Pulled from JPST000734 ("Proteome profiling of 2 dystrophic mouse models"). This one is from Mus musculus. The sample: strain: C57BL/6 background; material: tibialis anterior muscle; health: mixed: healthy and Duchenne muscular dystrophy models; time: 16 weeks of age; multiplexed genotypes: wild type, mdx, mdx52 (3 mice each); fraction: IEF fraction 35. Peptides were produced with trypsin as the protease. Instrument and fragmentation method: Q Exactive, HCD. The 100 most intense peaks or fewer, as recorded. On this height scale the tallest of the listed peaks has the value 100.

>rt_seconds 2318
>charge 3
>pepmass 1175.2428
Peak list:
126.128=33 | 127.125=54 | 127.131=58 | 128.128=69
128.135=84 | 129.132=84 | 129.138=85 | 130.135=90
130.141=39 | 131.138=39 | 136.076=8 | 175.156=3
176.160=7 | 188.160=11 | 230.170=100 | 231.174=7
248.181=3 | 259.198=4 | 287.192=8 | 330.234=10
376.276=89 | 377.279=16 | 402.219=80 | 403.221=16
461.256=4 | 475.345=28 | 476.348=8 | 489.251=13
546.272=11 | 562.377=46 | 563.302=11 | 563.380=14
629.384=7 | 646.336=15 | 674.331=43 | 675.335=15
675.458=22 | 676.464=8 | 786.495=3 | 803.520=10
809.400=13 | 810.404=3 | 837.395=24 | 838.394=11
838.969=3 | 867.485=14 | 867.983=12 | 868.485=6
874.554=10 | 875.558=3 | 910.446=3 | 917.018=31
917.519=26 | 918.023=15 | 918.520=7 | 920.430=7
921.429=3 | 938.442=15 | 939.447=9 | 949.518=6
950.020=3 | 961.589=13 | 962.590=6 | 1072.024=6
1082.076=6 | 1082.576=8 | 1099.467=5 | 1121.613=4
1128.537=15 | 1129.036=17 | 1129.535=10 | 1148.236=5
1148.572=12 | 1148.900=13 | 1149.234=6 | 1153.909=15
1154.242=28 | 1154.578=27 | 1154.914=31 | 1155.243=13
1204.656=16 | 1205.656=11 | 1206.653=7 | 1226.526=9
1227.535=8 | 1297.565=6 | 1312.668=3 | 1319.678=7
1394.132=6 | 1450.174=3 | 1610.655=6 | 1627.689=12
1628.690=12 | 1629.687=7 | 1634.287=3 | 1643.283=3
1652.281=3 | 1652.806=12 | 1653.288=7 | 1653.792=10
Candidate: (+229.16)-GDSGQYTC(+57.02)QATNDVGK(+229.16)DM(+15.99)C(+57.02)SAQLSVK(+229.16)
Certainty: firm
PTMs: a TMT 6/10/11-plex tag on the N-terminus, carbamidomethylation on C8, a TMT 6/10/11-plex tag on K16, oxidation on M18, carbamidomethylation on C19 and a TMT 6/10/11-plex tag on K26; Monoisotopic mass: 3522.6998 Da; Share of listed intensity explained: 84%; Bond coverage: 19 of 25; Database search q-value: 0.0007; Taxon: Mus musculus
Assignments:
126.13 reporter ion
127.13 reporter ion
127.13 reporter ion
128.13 reporter ion
128.14 reporter ion
129.13 reporter ion
129.14 reporter ion
130.14 reporter ion
130.14 reporter ion
131.14 reporter ion
136.08 imm Y
230.17 tag ion
231.17 tag ion isotope
259.20 a1
287.19 b1
376.28 y1
377.28 y1 isotope
402.22 b2
403.22 b2 isotope
461.26 a3
475.35 y2
476.35 y2 isotope
489.25 b3
546.27 b4
562.38 y3
563.38 y3 isotope
629.38 DVGK(+229.16) internal
646.34 a5
674.33 b5
675.34 b5 isotope
675.46 y4
676.46 y4 isotope
786.50 y5-NH3
803.52 y5
809.40 a6
810.40 a6 isotope
837.40 b6
838.39 b6 isotope
874.55 y6
875.56 y6 isotope
910.45 a7
920.43 b7-H2O
921.43 b7-H2O isotope
938.44 b7
939.45 b7 isotope
961.59 y7
962.59 y7 isotope
1121.61 y8
1128.54 b17 2+
1129.04 b17 2+ isotope
1129.54 b17 2+ 2nd isotope
1153.91 precursor-CH4SO 3+
1154.24 precursor-CH4SO 3+ isotope
1154.58 precursor-CH4SO 3+ 2nd isotope
1154.91 precursor-CH4SO 3+ 3rd isotope
1204.66 y9-CH4SO
1205.66 y9-CH4SO isotope
1206.65 y9-CH4SO 2nd isotope
1226.53 b9
1227.54 b9 isotope
1297.57 b10
1319.68 y10-CH4SO
1610.66 b13-NH3
1627.69 b13
1628.69 b13 isotope
1629.69 b13 2nd isotope